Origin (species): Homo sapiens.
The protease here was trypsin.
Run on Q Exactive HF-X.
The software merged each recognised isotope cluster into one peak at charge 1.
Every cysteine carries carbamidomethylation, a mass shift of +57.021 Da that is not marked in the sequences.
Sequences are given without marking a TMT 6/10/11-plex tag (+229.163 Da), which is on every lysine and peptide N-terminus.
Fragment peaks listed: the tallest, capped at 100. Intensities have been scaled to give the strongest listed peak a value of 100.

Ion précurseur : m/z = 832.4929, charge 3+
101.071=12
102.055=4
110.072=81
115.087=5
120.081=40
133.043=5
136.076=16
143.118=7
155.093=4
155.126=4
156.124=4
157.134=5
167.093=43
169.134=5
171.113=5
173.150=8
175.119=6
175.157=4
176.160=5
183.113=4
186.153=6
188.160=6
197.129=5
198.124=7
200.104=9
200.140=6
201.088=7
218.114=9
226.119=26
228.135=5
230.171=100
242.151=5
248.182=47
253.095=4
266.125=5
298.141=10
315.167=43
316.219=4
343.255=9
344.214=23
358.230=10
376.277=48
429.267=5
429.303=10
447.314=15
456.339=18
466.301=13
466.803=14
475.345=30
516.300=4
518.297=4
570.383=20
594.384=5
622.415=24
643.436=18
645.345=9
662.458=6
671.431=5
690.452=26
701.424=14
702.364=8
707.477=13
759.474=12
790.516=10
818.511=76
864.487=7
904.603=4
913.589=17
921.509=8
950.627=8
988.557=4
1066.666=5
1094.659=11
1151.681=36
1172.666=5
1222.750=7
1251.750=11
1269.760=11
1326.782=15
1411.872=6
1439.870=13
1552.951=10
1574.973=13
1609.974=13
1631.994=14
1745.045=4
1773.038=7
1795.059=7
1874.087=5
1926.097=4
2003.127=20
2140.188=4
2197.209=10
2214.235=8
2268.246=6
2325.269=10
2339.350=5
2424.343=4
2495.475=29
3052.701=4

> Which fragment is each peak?
376.277 [y1] | 447.314 [y2] | 594.384 [y3] | 1574.973 [y11] | 1631.994 [y12] | 1795.059 [y13] | 1926.097 [y14] | 344.214 [b1] | 570.383 [b3] | 701.424 [b4] | 864.487 [b5] | 921.509 [b6] | 316.219 [a1] | 429.303 [a2] | 2495.475 [p] | 120.081 [imm(F)] | 136.076 [imm(Y)] | 230.171 [whole tag]

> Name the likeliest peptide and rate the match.
NILMYGPPGTGKTLFAK
Assignment confidence: high
Alternatives: -

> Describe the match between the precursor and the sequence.
-0.9 ppm, based on a calculated m/z of 832.4936.

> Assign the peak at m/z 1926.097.
Ion y14 is the peak at m/z 1926.097: the last 14 residues (MYGPPGTGKTLFAK), charge 1+.

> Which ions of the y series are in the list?
y1, y2, y3, y11, y12, y13 and y14.

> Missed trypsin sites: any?
1 found, after K12.